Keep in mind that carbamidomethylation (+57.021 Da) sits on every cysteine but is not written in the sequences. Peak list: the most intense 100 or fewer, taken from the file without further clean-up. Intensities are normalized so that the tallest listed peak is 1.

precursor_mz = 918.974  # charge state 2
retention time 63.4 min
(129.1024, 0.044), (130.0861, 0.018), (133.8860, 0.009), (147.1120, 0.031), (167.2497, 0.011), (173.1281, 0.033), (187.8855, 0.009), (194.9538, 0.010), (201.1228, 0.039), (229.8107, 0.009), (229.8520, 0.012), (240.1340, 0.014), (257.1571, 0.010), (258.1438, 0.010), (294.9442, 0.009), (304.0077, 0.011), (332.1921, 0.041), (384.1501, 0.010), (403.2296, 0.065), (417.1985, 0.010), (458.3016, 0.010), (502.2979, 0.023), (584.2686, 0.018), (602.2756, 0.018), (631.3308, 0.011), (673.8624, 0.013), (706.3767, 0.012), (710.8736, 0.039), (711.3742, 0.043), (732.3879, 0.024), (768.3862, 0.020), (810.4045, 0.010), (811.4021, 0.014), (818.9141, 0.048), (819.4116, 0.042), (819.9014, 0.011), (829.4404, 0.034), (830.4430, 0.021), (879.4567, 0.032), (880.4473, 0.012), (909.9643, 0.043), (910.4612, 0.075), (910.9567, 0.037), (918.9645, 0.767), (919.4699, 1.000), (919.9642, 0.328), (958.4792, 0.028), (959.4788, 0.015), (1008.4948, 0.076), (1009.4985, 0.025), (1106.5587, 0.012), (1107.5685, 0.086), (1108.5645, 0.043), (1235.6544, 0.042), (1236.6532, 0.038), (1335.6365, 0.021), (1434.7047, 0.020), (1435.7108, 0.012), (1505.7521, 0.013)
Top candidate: SLTDGQKVEFTEVAGQK, very high, 99%
Formula: C79H129N21O29
Calculated mass: 1835.9265 Da
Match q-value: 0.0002
Assignments: 129.1024 [y1-H2O], 130.0861 [y1-NH3], 147.1120 [y1], 173.1281 [a2], 201.1228 [b2], 258.1438 [y2-NH3], 332.1921 [y3], 403.2296 [y4], 417.1985 [b4], 502.2979 [y5], 584.2686 [b6-H2O], 602.2756 [b6], 631.3308 [y6], 710.8736 [y13++], 711.3742 [y13++ isotope], 732.3879 [y7], 768.3862 [y14++], 810.4045 [y15-NH3++], 818.9141 [y15++], 819.4116 [y15++ isotope], 829.4404 [b8], 830.4430 [b8 isotope], 879.4567 [y8], 909.9643 [parent-H2O++], 910.4612 [parent-NH3++], 910.9567 [parent-NH3++ isotope], 918.9645 [parent++], 919.4699 [parent++ isotope], 919.9642 [parent++ 2nd isotope], 958.4792 [b9], 959.4788 [b9 isotope], 1008.4948 [y9], 1009.4985 [y9 isotope], 1107.5685 [y10], 1108.5645 [y10 isotope], 1235.6544 [y11], 1236.6532 [y11 isotope], 1335.6365 [b12], 1434.7047 [b13], 1435.7108 [b13 isotope], 1505.7521 [b14]

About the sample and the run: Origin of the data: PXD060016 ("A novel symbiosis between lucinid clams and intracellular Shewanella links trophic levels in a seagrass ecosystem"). Metaproteomic study of gill tissue from the lucinid clam Loripes orbiculatus collected in intertidal seagrass meadows at two sites, characterising the sulfur-oxidizing symbiont and a novel intracellular Shewanella symbiont. Twenty specimens (10 per site) were analysed. Conditions of this sample: organism: Loripes orbiculatus with symbionts (Candidatus Thiodiazotropha taylori, Shewanella sp.); material: gill tissue; setting: intertidal seagrass sediment. The peptides come from proteins digested with trypsin. Spectra were recorded on Q Exactive HF using HCD fragmentation.